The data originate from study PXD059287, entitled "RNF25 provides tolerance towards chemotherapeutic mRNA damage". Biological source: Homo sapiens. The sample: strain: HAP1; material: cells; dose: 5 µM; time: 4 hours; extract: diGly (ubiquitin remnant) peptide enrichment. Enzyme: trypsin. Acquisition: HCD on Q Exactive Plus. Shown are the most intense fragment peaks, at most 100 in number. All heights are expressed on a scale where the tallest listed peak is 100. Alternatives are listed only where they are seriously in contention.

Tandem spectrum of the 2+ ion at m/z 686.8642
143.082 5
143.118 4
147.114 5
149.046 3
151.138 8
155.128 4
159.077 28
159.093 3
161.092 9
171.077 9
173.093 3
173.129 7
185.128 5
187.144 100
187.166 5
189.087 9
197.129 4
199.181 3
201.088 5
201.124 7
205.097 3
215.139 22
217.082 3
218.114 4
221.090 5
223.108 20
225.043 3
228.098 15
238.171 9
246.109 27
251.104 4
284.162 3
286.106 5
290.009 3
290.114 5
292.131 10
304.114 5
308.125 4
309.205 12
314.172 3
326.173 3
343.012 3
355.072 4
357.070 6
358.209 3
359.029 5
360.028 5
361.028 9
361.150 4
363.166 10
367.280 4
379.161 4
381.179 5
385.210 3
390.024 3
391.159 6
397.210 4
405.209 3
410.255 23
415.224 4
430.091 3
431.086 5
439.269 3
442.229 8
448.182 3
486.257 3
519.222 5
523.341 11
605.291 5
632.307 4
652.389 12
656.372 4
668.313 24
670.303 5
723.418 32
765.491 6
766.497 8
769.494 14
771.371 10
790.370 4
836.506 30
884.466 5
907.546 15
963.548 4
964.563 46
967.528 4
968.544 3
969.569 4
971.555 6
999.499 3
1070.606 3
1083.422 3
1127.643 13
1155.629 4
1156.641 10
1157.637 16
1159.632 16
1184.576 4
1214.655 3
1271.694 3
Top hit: TGSYGALAEITASK[+4.0251]
Reliability: 0.99
Calculated monoisotopic mass: 1371.7184 Da
From protein: Protein phosphatase 1 regulatory subunit 12A (PPP1R12A, O14974)
Location: 443-456
Species: Homo sapiens
Measured neutral mass: 1371.714 Da
Residues the ladder does not order: none
Peak labels: 151.138 (y1), 159.077 (b2), 218.114 (a3), 228.098 (b3-H2O), 238.171 (y2), 246.109 (b3), 290.114 (int(GSY-H2O)), 292.131 (int(YGA)), 308.125 (int(GSY)), 309.205 (y3), 314.172 (int(LAE)), 379.161 (int(SYGA)), 385.210 (int(ALAE)), 391.159 (b4-H2O), 410.255 (y4), 448.182 (b5-H2O), 519.222 (b6-H2O), 523.341 (y5), 632.307 (b7-H2O), 652.389 (y6), 723.418 (y7), 836.506 (y8), 907.546 (y9), 964.563 (y10), 1214.655 (y12), 1271.694 (y13)